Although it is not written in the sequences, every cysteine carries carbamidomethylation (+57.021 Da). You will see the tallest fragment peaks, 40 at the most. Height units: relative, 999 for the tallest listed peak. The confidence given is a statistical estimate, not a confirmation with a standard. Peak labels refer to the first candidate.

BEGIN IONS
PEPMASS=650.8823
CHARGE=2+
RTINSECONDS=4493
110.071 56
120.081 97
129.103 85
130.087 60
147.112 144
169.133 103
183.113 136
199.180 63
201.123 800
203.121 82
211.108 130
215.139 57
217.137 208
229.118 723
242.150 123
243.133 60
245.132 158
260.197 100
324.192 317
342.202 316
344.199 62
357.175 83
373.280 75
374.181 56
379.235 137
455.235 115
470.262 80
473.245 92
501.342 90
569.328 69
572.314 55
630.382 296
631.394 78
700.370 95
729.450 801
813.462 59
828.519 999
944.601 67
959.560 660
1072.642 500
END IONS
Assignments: 828.519 y7 | 729.450 y6 | 201.123 a2 | 229.118 b2 | 959.560 y8 | 1072.642 y9 | 324.192 b3-H2O | 342.202 b3 | 630.382 y5 | 217.137 internal LM-CO | 245.132 internal LM | 147.112 y1 | 211.108 b2-H2O | 242.150 internal QI | 455.235 b4-H2O | 260.197 y2 | 473.245 b4 | 501.342 y4 | 129.103 y1-H2O | 357.175 internal VEQ | 470.262 internal VEQI | 373.280 y3 | 344.199 internal VLM | 130.087 y1-NH3 | 572.314 b5
Interpretation: EVLMVVEQILK
Confidence: 99%
Mods: none | Elemental formula: C59H105N13O17S | Calculated mass: 1299.7472 Da | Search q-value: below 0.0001 | Measured neutral mass: 1299.750 Da

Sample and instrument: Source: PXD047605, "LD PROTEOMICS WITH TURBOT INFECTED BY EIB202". The sample originates from Scophthalmus maximus. Experimental condition: material: liver lipid droplets; time: 48 hours post-injection; treatment: PBS injection (control). Peptides were produced with trypsin as the protease. Which instrument and fragmentation? Q Exactive HF and HCD.